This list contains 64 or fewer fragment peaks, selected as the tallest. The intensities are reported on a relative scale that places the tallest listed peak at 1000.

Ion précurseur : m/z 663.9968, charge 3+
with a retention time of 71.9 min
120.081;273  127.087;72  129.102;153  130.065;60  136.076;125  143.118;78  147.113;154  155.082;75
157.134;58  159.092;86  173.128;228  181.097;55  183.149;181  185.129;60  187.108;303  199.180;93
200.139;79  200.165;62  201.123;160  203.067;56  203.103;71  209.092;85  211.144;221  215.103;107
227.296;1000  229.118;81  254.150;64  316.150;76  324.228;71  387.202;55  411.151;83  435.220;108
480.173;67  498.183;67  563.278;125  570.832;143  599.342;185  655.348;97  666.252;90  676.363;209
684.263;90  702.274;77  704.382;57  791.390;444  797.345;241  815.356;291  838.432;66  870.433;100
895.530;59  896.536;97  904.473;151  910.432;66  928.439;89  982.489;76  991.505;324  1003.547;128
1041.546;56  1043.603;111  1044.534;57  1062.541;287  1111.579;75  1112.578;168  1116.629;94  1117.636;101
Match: EPSDSWLIASLDLQNSSK
Probability correct: 99%
Other contenders: none
Formula: C86H136N22O32 | Precursor error: -0.3 ppm | Share of listed intensity explained: 38% | Backbone bonds with an ion: 10 of 17 | Order not fixed by the main ion series: E1-W6, N15-S17
Fragment annotation:
120.081;273 [?]  127.087;72 [?]  129.102;153 [y1-H2O]  130.065;60 [?]  136.076;125 [?]  143.118;78 [?]  147.113;154 [y1]  155.082;75 [?]
157.134;58 [?]  159.092;86 [imm W]  173.128;228 [?]  181.097;55 [?]  183.149;181 [?]  185.129;60 [?]  187.108;303 [?]  199.180;93 [?]
200.139;79 [?]  200.165;62 [?]  201.123;160 [?]  203.067;56 [?]  203.103;71 [?]  209.092;85 [b2-H2O]  211.144;221 [?]  215.103;107 [?]
227.296;1000 [?]  229.118;81 [?]  254.150;64 [?]  316.150;76 [internal SLD]  324.228;71 [?]  387.202;55 [internal SWL]  411.151;83 [b4-H2O]  435.220;108 [y4]
480.173;67 [?]  498.183;67 [b5-H2O]  563.278;125 [y5]  570.832;143 [?]  599.342;185 [?]  655.348;97 [?]  666.252;90 [?]  676.363;209 [y6]
684.263;90 [b6-H2O]  702.274;77 [b6]  704.382;57 [?]  791.390;444 [y7]  797.345;241 [b7-H2O]  815.356;291 [b7]  838.432;66 [?]  870.433;100 [?]
895.530;59 [?]  896.536;97 [?]  904.473;151 [y8]  910.432;66 [b8-H2O]  928.439;89 [b8]  982.489;76 [?]  991.505;324 [y9]  1003.547;128 [?]
1041.546;56 [?]  1043.603;111 [?]  1044.534;57 [y10-H2O]  1062.541;287 [y10]  1111.579;75 [?]  1112.578;168 [?]  1116.629;94 [?]  1117.636;101 [?]

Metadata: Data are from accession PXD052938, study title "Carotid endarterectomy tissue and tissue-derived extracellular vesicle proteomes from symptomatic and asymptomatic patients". Sample: Homo sapiens. Protease: trypsin. Acquisition details: instrument Orbitrap Exploris 480, fragmentation HCD.